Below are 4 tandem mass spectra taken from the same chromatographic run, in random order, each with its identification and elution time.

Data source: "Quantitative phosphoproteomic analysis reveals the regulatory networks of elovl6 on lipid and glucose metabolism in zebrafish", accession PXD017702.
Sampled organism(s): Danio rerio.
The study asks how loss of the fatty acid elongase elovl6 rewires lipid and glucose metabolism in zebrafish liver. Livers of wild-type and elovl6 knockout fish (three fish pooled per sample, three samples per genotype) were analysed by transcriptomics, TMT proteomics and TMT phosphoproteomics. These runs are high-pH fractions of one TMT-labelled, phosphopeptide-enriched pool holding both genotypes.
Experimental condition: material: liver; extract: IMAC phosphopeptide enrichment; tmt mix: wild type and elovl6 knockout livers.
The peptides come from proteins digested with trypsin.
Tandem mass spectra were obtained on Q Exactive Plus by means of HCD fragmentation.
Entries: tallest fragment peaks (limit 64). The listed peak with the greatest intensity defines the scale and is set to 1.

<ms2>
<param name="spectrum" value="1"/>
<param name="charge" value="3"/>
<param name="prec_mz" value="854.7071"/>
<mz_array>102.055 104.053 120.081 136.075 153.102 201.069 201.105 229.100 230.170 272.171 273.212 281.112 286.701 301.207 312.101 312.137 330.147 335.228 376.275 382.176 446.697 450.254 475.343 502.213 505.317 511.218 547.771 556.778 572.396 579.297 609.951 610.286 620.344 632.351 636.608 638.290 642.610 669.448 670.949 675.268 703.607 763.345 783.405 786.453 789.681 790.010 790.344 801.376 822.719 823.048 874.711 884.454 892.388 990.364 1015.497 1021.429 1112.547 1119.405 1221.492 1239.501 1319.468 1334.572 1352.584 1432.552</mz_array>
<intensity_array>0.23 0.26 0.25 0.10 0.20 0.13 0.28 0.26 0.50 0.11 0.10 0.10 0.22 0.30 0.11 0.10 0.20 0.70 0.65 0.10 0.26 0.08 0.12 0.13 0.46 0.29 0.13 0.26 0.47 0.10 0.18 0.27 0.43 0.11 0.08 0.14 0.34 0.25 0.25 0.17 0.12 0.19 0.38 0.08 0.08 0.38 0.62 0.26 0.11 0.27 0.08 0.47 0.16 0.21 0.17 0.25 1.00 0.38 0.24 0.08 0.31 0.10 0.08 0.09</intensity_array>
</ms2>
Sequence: (+229.16)-GYES(+79.97)DEEMSLPMTYDEK(+229.16)
Confidence: 99%
Interpreted peaks:
- y1, 376.275
- y2, 505.317
- y3, 620.344
- y4, 783.405
- y5, 884.454
- y6, 1015.497
- y7, 1112.547
- y7++, 556.778
- b2, 450.254
- b3, 579.297
- b6, 990.364
- b7, 1119.405
- y7-H2O++, 547.771
- b5-H3PO4, 763.345
- b6-H3PO4, 892.388
- b7-H3PO4, 1021.429
- b9-H3PO4, 1239.501
- b9-H2O, 1319.468
- b10-H3PO4, 1352.584
- b10-H2O, 1432.552
- internal PM-CO, 201.105
- internal PM, 229.100
- internal PMT-H2O, 312.137
- internal PMT, 330.147
- imm E, 102.055
- imm M, 104.053
- imm Y, 136.075
- cleaved tag, 230.170
tR = 44.1 min

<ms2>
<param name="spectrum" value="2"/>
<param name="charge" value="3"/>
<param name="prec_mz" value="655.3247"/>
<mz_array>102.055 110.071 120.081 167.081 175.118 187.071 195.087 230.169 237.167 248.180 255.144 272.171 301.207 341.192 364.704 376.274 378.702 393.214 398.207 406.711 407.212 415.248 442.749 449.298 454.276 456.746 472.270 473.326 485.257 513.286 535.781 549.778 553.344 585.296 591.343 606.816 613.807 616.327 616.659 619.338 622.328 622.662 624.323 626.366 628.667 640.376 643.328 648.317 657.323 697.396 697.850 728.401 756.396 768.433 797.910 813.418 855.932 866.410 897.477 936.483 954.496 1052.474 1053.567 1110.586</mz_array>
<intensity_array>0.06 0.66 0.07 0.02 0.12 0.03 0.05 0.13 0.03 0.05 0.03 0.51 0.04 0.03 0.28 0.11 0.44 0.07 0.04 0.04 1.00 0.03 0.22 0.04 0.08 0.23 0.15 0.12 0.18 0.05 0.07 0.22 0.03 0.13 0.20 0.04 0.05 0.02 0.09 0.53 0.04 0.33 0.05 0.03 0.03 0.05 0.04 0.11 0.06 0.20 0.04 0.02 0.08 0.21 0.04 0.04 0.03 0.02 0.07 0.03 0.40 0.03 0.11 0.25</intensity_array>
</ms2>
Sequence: (+229.16)-GQGFHGVGEAGSVLS(+79.97)PR
Confidence: 99%
Interpreted peaks:
- y1, 175.118
- y2, 272.171
- y8, 866.410
- y10, 1052.474
- b2, 415.248
- b3, 472.270
- b4, 619.338
- b5, 756.396
- b5++, 378.702
- b6, 813.418
- b6++, 407.212
- b7++, 456.746
- b8++, 485.257
- b9++, 549.778
- b10++, 585.296
- b11++, 613.807
- b12++, 657.323
- y2-NH3, 255.144
- y3-H3PO4, 341.192
- y4-H3PO4, 454.276
- y5-H3PO4, 553.344
- y6-H3PO4, 640.376
- y7-H3PO4, 697.396
- y8-H3PO4, 768.433
- y9-H3PO4, 897.477
- y10-H3PO4, 954.496
- y11-H3PO4, 1053.567
- y12-H3PO4, 1110.586
- y13-H3PO4++, 624.323
- b6-H2O++, 398.207
- b12-H2O++, 648.317
- b13-H2O++, 697.850
- b15-H3PO4++, 797.910
- a4, 591.343
- a5, 728.401
- precursor-H3PO4+++, 622.662
- internal GE, 187.071
- internal HG, 195.087
- imm E, 102.055
- imm H, 110.071
- imm F, 120.081
- cleaved tag, 230.169
tR = 30.9 min

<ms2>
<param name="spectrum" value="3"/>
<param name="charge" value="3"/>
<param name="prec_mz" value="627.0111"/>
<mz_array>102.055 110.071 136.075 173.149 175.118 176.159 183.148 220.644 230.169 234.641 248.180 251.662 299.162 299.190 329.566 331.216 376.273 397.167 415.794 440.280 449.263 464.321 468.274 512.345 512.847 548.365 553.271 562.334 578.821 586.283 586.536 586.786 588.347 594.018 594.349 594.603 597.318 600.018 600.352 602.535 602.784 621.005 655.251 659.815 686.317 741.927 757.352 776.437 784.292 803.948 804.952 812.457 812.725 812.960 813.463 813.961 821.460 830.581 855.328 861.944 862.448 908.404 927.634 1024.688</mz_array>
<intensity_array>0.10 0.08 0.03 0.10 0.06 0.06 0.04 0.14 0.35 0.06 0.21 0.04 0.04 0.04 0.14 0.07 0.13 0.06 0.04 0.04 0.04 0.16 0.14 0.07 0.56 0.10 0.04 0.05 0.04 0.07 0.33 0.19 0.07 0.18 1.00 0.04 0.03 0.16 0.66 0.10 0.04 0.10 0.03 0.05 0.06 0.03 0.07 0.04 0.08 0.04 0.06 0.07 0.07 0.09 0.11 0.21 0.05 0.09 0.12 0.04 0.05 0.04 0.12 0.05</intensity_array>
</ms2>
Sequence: (+229.16)-S(+79.97)EEEAPPPK(+229.16)K(+229.16)
Confidence: 99%
Interpreted peaks:
- y1, 376.273
- y3, 830.581
- y3++, 415.794
- y4, 927.634
- y4++, 464.321
- y5, 1024.688
- y5++, 512.847
- y6++, 548.365
- y9++, 741.927
- b1, 397.167
- b3, 655.251
- b4, 784.292
- b5, 855.328
- b4-H3PO4, 686.317
- b5-H3PO4, 757.352
- precursor-H3PO4+++, 594.349
- precursor-H2O+++, 621.005
- imm E, 102.055
- cleaved tag, 230.169
tR = 21.0 min

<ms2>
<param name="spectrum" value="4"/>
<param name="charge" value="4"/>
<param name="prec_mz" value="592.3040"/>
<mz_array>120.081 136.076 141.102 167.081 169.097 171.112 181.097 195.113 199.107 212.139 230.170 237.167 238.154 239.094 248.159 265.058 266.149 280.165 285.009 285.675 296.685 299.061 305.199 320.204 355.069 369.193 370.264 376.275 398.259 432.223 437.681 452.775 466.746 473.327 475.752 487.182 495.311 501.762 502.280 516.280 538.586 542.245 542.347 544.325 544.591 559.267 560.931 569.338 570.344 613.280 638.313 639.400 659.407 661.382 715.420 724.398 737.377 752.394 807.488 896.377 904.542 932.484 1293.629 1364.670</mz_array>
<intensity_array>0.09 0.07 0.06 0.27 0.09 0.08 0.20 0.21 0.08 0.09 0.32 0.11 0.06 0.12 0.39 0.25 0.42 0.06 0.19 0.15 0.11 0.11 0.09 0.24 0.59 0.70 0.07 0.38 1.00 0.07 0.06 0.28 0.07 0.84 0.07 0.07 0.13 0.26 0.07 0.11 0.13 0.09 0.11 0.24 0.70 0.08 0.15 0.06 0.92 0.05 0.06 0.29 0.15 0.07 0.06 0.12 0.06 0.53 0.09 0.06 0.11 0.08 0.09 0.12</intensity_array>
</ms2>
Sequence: (+229.16)-PAPPC(+57.02)PTVEDAPPAPS(+79.97)PK(+229.16)
Confidence: 99%
Interpreted peaks:
- y1, 376.275
- y2, 473.327
- y2++, 237.167
- y4, 737.377
- y4++, 369.193
- y7++, 501.762
- b2, 398.259
- b3, 495.311
- b5, 752.394
- b10, 1293.629
- b11, 1364.670
- y3-H3PO4, 542.347
- y4-H3PO4, 639.400
- y4-H3PO4++, 320.204
- y6-H3PO4, 807.488
- y7-H3PO4, 904.542
- y7-H3PO4++, 452.775
- b7-H2O, 932.484
- a2, 370.264
- a5, 724.398
- internal AP-CO, 141.102
- internal AP, 169.097
- internal PT-CO, 171.112
- internal PT-H2O, 181.097
- internal PP, 195.113
- internal PT, 199.107
- internal PS(+79.97), 265.058
- internal APP, 266.149
- internal PTVED, 542.245
- internal PTVEDA, 613.280
- cleaved tag, 230.170
tR = 34.6 min